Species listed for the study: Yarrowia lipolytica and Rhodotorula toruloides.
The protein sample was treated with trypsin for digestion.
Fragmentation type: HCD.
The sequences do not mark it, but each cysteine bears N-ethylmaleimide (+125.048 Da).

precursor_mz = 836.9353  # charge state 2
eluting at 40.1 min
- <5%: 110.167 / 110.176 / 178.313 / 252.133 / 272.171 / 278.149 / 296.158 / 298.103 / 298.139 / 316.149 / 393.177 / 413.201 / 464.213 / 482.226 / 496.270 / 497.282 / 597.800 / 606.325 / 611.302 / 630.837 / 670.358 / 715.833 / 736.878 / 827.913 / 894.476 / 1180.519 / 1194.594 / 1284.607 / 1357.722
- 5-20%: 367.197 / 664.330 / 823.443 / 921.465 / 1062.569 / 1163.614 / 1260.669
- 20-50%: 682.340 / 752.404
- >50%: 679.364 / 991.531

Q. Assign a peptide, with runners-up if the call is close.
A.
  LSDPPTAPAAPSAPQPR, secure, 99%

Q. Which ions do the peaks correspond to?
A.
272.17 y2
278.15 PPT-18 internal
296.16 PPT internal
298.14 b3-18
316.15 b3
367.20 PPTA internal
413.20 b4
496.27 y10^2
497.28 y4
611.30 b6
630.84 y13^2
664.33 b7-18
670.36 y14-18^2
679.36 y14^2
682.34 b7
736.88 y15^2
752.40 y7
823.44 y8
894.48 y9
921.47 b10
991.53 y10
1062.57 y11
1163.61 y12
1260.67 y13
1357.72 y14

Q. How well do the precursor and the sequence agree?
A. m/z (calc) = 836.9363; error = -1.2 ppm.

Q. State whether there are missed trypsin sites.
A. No missed sites.